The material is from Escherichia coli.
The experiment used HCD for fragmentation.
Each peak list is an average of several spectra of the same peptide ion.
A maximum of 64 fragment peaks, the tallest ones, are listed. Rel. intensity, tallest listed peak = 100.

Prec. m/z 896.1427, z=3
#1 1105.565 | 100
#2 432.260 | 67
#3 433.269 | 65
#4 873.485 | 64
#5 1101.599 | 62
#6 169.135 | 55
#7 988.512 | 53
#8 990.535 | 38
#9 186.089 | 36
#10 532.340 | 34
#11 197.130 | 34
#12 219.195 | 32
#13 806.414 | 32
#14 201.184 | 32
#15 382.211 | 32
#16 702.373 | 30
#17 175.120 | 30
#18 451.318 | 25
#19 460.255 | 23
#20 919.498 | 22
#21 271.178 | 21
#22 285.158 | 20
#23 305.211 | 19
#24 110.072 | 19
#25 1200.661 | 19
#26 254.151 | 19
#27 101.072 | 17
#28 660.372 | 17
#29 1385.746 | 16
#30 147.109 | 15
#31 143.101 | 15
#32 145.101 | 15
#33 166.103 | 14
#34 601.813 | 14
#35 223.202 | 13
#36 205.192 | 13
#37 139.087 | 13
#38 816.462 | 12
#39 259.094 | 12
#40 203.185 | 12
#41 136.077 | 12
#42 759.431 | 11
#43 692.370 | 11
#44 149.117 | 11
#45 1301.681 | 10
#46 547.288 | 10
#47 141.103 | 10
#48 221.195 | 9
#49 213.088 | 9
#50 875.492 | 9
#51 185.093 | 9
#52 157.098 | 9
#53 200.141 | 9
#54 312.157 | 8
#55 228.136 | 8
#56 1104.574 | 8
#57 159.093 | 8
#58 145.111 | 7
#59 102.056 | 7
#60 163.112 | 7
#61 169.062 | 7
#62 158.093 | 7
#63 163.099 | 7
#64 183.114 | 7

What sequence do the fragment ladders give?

Given a precursor m/z of 896.1427 and a charge of 3+, the neutral mass equals 2685.406 Da.

With water plus a proton (19.018) as the starting point, the y ladder from the C-terminus reads:
y1 175.120: +156.102 = R
y 432.260: +257.140 = maybe R + T; order not shown
y 547.288: +115.028 = D
y 660.372: +113.084 = L/I
y 759.431: +99.059 = V
y 816.462: +57.031 = G
y 873.485: +57.023 = G
y 988.512: +115.027 = D
y 1101.599: +113.087 = L/I
y 1200.661: +99.062 = V
y 1385.746: +185.085 = maybe A + N, or G + Q; order not shown
End of the y ladder to MH+: 1300.67 = a stretch of undetermined residues

From the N-terminus, the b series, with one proton (1.007) as its origin:
b1 433.269: +432.262 = Q with the terminal +304.21
b2 532.340: +99.071 = V
b 692.370: +160.030 = maybe C + G; order not shown
b 806.414: +114.044 = N
b 919.498: +113.084 = L/I
b 990.535: +71.037 = A
b 1105.565: +115.030 = D
b 1301.681: +196.116 = maybe P + V; order not shown

Result: (+304.21)-QV<gap 160.030>NLAD<gap 196.116><gap 185.085>VLDGGVLD<gap 257.140>R, incomplete where a mass is shown. L stands for leucine or isoleucine, which have the same mass.

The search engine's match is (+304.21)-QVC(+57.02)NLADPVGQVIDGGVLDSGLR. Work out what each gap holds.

The gap of 160.030 is C(+57.02), calculated 160.031.
The gap of 196.116 is PV, calculated 196.121.
The gap of 185.085 is GQ, calculated 185.080.
The gap of 257.140 is SGL, calculated 257.138.
Its calculated mass is 2685.406 Da, and the precursor gives 2685.406.

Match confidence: confident, 99%
Annotated peaks:
175.12 y1
432.26 y4
547.29 y5
660.37 y6
759.43 y7
816.46 y8
873.49 y9
988.51 y10
1101.60 y11
1200.66 y12
1385.75 y14
433.27 b1
532.34 b2
692.37 b3
806.41 b4
919.50 b5
990.54 b6
1105.57 b7
1301.68 b9
158.09 y1-NH3
271.18 y2-NH3
157.10 int(VG)
169.14 int(PV-CO)
185.09 int(DP-CO)
186.09 int(GQ)
197.13 int(PV)
200.14 int(NL-CO)
213.09 int(DP)
228.14 int(NL)
254.15 int(PVG)
285.16 int(VGQ)
312.16 int(DPV)
382.21 int(PVGQ)
101.07 Imm-Q
305.21 whole tag